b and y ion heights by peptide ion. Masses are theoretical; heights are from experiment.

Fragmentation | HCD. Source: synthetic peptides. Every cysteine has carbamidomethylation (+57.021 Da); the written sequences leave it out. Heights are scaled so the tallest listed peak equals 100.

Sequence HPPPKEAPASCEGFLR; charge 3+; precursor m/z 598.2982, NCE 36
175.119 Th / 39 <y1+>
235.119 Th / 98 <b2+>
288.203 Th / 9 <y2+>
343.685 Th / 3 <b6++>
429.224 Th / 4 <b4+>
435.271 Th / 3 <y3+>
492.293 Th / 64 <y4+>
518.748 Th / 30 <y9++>
621.336 Th / 46 <y5+>
682.835 Th / 9 <y12++>
731.361 Th / 19 <y13++>
757.399 Th / 13 <b7+>
779.888 Th / 80 <y14++>
781.366 Th / 43 <y6+>
828.414 Th / 15 <y15++>
868.398 Th / 100 <y7+>
939.435 Th / 74 <y8+>
1036.488 Th / 96 <y9+>
1107.525 Th / 23 <y10+>
1236.568 Th / 16 <y11+>
1364.663 Th / 4 <y12+>
1461.715 Th / 11 <y13+>

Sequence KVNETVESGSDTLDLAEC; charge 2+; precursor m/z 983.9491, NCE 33
179.048 Th / 100 <y1+>
308.091 Th / 24 <y2+>
342.214 Th / 5 <b3+>
379.128 Th / 15 <y3+>
471.256 Th / 8 <b4+>
492.212 Th / 3 <y4+>
572.304 Th / 7 <b5+>
624.291 Th / 16 <b12++>
671.372 Th / 26 <b6+>
720.323 Th / 3 <y6+>
738.347 Th / 5 <b14++>
800.415 Th / 25 <b7+>
887.447 Th / 12 <b8+>
944.468 Th / 6 <b9+>
1031.500 Th / 8 <b10+>
1146.527 Th / 16 <b11+>
1247.575 Th / 12 <b12+>
1360.659 Th / 5 <b13+>
1475.686 Th / 26 <b14+>
1588.770 Th / 3 <b15+>
1659.807 Th / 2 <b16+>

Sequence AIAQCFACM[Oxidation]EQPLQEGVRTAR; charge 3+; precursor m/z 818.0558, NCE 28
175.119 Th / 7 <y1+>
185.128 Th / 62 <b2+>
246.156 Th / 1 <y2+>
256.166 Th / 17 <b3+>
330.201 Th / 5 <y6++>
347.204 Th / 2 <y3+>
384.224 Th / 7 <b4+>
394.722 Th / 5 <y7++>
458.752 Th / 5 <y8++>
544.255 Th / 3 <b5+>
563.820 Th / 41 <y10++>
627.849 Th / 20 <y11++>
659.395 Th / 5 <y6+>
691.323 Th / 1 <b6+>
692.371 Th / 20 <y12++>
762.360 Th / 2 <b7+>
765.888 Th / 21 <y13++>
845.904 Th / 53 <y14++>
881.422 Th / 80 <y15++>
954.956 Th / 77 <y16++>
1034.972 Th / 100 <y17++>
1099.001 Th / 34 <y18++>
1134.520 Th / 74 <y19++>

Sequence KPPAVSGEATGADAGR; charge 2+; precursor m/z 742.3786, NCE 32
175.119 Th / 1 <y1+>
226.155 Th / 6 <b2+>
303.178 Th / 14 <y3+>
493.313 Th / 2 <b5+>
546.263 Th / 2 <y6+>
629.805 Th / 9 <y14++>
647.311 Th / 2 <y7+>
678.331 Th / 100 <y15++>
718.348 Th / 4 <y8+>
847.390 Th / 1 <y9+>
904.412 Th / 6 <y10+>
991.444 Th / 16 <y11+>
1090.512 Th / 6 <y12+>
1161.549 Th / 6 <y13+>
1181.580 Th / 3 <b13+>
1258.602 Th / 36 <y14+>
1355.655 Th / 4 <y15+>

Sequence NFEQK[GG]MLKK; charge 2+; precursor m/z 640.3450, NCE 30
147.113 Th / 56 <y1+>
262.119 Th / 46 <b2+>
275.208 Th / 26 <y2+>
388.292 Th / 14 <y3+>
391.161 Th / 24 <b3+>
509.789 Th / 20 <y7++>
519.332 Th / 16 <y4+>
583.324 Th / 94 <y8++>
761.470 Th / 31 <y5+>
889.529 Th / 43 <y6+>
892.398 Th / 11 <b6+>
1005.482 Th / 23 <b7+>
1018.571 Th / 100 <y7+>
1133.577 Th / 10 <b8+>
1165.640 Th / 9 <y8+>

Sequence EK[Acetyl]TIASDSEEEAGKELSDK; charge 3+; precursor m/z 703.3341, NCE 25
147.113 Th / 1 <y1+>
300.155 Th / 9 <b2+>
401.203 Th / 3 <b3+>
502.233 Th / 2 <b9++>
514.287 Th / 1 <b4+>
591.298 Th / 1 <y5+>
661.310 Th / 4 <y12++>
718.823 Th / 8 <y13++>
762.339 Th / 40 <y14++>
776.415 Th / 2 <y7+>
797.858 Th / 100 <y15++>
847.452 Th / 2 <y8+>
854.400 Th / 34 <y16++>
904.923 Th / 82 <y17++>
976.495 Th / 1 <y9+>
1105.537 Th / 2 <y10+>

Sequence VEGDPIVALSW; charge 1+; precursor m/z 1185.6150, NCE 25
229.118 Th / 1 <b2+>
292.129 Th / 4 <y2+>
401.167 Th / 11 <b4+>
405.213 Th / 2 <y3+>
476.250 Th / 2 <y4+>
498.219 Th / 4 <b5+>
575.319 Th / 11 <y5+>
611.304 Th / 54 <b6+>
710.372 Th / 84 <b7+>
781.409 Th / 82 <b8+>
785.456 Th / 28 <y7+>
894.493 Th / 100 <b9+>
957.504 Th / 3 <y9+>
981.525 Th / 41 <b10+>